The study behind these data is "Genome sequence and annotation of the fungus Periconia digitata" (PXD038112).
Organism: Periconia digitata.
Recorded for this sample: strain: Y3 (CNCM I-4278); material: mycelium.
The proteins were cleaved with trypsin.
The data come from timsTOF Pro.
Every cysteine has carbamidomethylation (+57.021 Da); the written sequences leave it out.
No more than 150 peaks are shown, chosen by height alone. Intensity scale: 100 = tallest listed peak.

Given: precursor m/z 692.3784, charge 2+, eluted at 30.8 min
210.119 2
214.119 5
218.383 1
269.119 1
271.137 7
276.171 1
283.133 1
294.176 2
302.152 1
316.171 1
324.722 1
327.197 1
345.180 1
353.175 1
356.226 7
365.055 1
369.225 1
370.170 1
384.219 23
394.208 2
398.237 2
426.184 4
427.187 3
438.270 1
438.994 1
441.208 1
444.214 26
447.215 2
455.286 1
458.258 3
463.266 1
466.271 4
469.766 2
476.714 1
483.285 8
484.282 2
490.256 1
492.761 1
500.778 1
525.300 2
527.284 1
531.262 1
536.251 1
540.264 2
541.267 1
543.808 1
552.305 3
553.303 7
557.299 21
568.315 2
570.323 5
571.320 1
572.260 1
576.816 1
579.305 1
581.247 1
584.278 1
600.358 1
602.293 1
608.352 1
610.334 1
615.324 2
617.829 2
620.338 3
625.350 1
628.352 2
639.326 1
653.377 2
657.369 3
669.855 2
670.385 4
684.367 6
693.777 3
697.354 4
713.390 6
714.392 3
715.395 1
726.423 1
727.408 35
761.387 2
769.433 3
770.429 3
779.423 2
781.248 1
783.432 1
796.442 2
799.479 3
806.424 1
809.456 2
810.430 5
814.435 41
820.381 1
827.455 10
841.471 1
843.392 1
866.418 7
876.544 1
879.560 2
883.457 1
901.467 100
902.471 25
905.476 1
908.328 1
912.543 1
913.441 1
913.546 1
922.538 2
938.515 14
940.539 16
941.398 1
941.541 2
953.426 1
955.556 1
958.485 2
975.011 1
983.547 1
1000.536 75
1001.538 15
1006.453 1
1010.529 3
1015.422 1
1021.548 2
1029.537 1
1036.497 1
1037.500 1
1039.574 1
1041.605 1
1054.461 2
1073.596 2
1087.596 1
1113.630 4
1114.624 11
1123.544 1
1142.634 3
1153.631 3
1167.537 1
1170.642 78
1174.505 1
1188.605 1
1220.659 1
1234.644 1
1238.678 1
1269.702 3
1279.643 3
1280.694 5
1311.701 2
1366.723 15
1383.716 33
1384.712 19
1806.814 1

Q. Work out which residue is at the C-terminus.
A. R, arginine.

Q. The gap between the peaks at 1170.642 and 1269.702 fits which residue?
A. That is a gap of 99.060, so it matches valine (V) (residue mass 99.068).

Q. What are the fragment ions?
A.
- 444.214: y4
- 557.299: y5 +L
- 670.385: y6 +L
- 727.408: y7 +G
- 814.435: y8 +S
- 901.467: y9 +S
- 1000.536: y10 +V
- 500.778: y10^2
- 1113.630: y11 +I
- 1170.642: y12 +G
- 1269.702: y13 +V
- 214.119: b2 +NV
- 271.137: b3 +G
- 384.219: b4 +I
- 483.285: b5 +V
- 570.323: b6 +S
- 827.455: b9 +SGL
- 940.539: b10 +L
- 540.264: y5-17
- 796.442: y8-18
- 883.457: y9-18
- 1153.631: y12-17
- 576.816: y12-18^2
- 466.271: b5-17
- 552.305: b6-18
- 553.303: b6-17
- 697.354: b8-17
- 809.456: b9-18
- 810.430: b9-17
- 922.538: b10-18
- 356.226: a4
- 912.543: a10
- 541.267: y5-17 13C
- 902.471: y9 13C
- 913.546: a10 13C
- 941.541: b10 13C
- 1001.538: y10 13C

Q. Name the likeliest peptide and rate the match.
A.
* NVGIVSSGLLPDGR	0.99

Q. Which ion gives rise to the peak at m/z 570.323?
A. At m/z 570.323 the ion is b6, which denotes the first 6 residues (NVGIVS), charge 1+.

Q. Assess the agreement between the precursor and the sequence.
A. Since the calculated m/z is 692.3832, the error works out to -6.9 ppm.